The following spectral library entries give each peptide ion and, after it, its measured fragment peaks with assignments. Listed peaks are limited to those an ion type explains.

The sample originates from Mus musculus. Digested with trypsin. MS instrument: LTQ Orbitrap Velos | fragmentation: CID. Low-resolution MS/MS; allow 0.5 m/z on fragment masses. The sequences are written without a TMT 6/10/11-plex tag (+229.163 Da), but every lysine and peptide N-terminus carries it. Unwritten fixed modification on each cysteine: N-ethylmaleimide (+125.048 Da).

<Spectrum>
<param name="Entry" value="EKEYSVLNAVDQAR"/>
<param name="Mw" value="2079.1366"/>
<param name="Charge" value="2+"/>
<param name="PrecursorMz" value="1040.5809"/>
<masses>711.9 374.2 953.8 861.8 1706.8 845.6 1591.9 1592.8 846.6 1194.7 1235.6 1492.7 1421.8 1177.6 1307.7 1493.7 699.4</masses>
<heights>100.0 85.7 84.5 77.5 73.9 71.9 52.2 51.6 41.4 33.4 32.0 31.4 27.0 24.9 22.4 22.0 21.7</heights>
<assignment>"b8(2+)" "y3" "b13(2+)" "y13(2+)" "b11" "b3" "b10" "b10 13C" "b3 13C" "b6" "y11" "b9" "b8" "b6-17" "b7" "b9 13C" "b2-17"</assignment>
</Spectrum>
Probability correct: 99%

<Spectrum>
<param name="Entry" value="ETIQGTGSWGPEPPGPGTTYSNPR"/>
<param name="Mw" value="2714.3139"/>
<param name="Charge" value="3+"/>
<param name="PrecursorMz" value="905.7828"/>
<masses>622.5 1472.6 764.0 1243.5 1189.6 1222.5 1473.6 1246.6 735.5 1003.5 1244.5 857.0 1213.6 1190.6 1113.1 1122.1 1165.6 613.3 701.5 636.3 888.4 1146.4 1454.7 990.0 859.4 992.5 573.8 1526.7 916.5 1004.5 1247.6 272.2</masses>
<heights>100.0 45.9 24.8 23.3 20.8 18.5 17.0 11.6 9.0 8.4 8.0 7.5 7.3 7.0 6.9 5.4 4.9 4.8 4.7 4.7 4.7 4.4 4.2 4.2 4.2 4.1 3.7 3.5 3.4 3.3 3.1 3.0</heights>
<assignment>"y12(2+)" "b12" "y15(2+)" "y12" "b9" "b22(2+)" "b12 13C" "b10" "y14(2+)" "b8" "y12 13C" "y16(2+)" "b22-18(2+)" "b9 13C" "b20-18(2+)" "b20(2+)" "b21(2+)" "y12-18(2+)" "b4" "y5" "a7" "y11" "b12-18" "b18(2+)" "b6" "y9" "y11(2+)" "y15" "b7" "b8 13C" "b10 13C" "y2"</assignment>
</Spectrum>
Probability correct: 99%

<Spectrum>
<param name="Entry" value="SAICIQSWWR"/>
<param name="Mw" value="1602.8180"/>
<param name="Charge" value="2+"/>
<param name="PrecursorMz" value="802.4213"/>
<masses>793.4 729.3 970.5 1103.5 1057.5 1287.6 842.5 501.4 1216.6 1225.5 388.2 1058.6 1243.7 1039.5 634.1</masses>
<heights>100.0 74.4 65.6 62.0 55.5 53.4 47.3 46.6 40.4 39.4 33.2 30.7 29.7 26.6 22.7</heights>
<assignment>"p-18(2+)" "b4" "b6" "y7" "b7" "y9" "b5" "b3" "y8" "b8-18" "b2" "b7 13C" "b8" "b7-18" "y4"</assignment>
</Spectrum>
Probability correct: 99%

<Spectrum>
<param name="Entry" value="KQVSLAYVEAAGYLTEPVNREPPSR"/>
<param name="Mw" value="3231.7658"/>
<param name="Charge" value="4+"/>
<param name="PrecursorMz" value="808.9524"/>
<masses>625.1 543.5 943.7 739.1 456.3 674.6 774.3 993.2 1074.7 926.7 526.5 879.1 838.4 451.5 1210.3 920.2 843.6 1091.9 796.4 457.2 954.7 1085.7 976.5 697.9 855.5 883.7</masses>
<heights>100.0 75.1 72.3 65.6 53.0 45.2 44.4 44.2 36.9 36.4 33.7 28.4 26.3 23.6 22.6 22.3 20.1 14.0 11.8 11.6 11.4 11.0 11.0 10.0 10.0 9.8</heights>
<assignment>"b7(2+)" "b6(2+)" "y17(2+)" "b9(2+)" "y4" "b8(2+)" "b10(2+)" "y18(2+)" "y19(2+)" "b21(3+)" "y9(2+)" "y16(2+)" "b12(2+) or y7-17" "b4(2+)" "y22(2+)" "b13(2+)" "y15(2+)" "b16(2+)" "b3-18" "y4 13C" "y8" "b6" "b14(2+)" "y12(2+)" "y7" "b4-18 or b20(3+)"</assignment>
</Spectrum>
Probability correct: 99%

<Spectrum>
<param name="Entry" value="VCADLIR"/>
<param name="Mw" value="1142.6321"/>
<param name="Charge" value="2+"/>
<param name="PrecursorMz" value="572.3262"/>
<masses>743.4 401.4 856.5 969.5 815.4 175.2 744.3 329.3 563.4 301.3 557.3 628.4 857.5 970.5 402.4 271.3 384.3 288.3 816.5</masses>
<heights>100.0 69.7 31.5 19.9 12.2 7.5 6.3 5.3 4.4 3.2 3.0 2.9 2.7 2.6 2.4 2.1 2.0 1.3 1.2</heights>
<assignment>"b4" "y3" "b5" "b6" "y6" "y1" "b4 13C" "b1" "p-18(2+)" "a1" "b2" "b3" "b5 13C" "b6 13C" "y3 13C" "y2-17" "y3-17" "y2" "y6 13C"</assignment>
</Spectrum>
Probability correct: 99%

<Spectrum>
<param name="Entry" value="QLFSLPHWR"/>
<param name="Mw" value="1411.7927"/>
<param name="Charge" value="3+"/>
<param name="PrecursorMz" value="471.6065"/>
<masses>601.3 457.9 358.3 595.3 449.2 298.3 705.4 687.4 818.5 596.3 602.4 443.3 498.2 361.3 618.4 706.4</masses>
<heights>100.0 92.1 64.1 62.0 46.3 30.4 21.2 17.4 12.9 9.9 9.5 9.4 8.9 8.1 7.6 3.1</heights>
<assignment>"b3-17" "b6(2+)" "b1" "y4" "b6-18(2+)" "y4(2+)" "b4" "b4-18" "b5" "y4 13C" "b3-17 13C" "a2" "y3" "y2" "b3" "b4 13C"</assignment>
</Spectrum>
Probability correct: 99%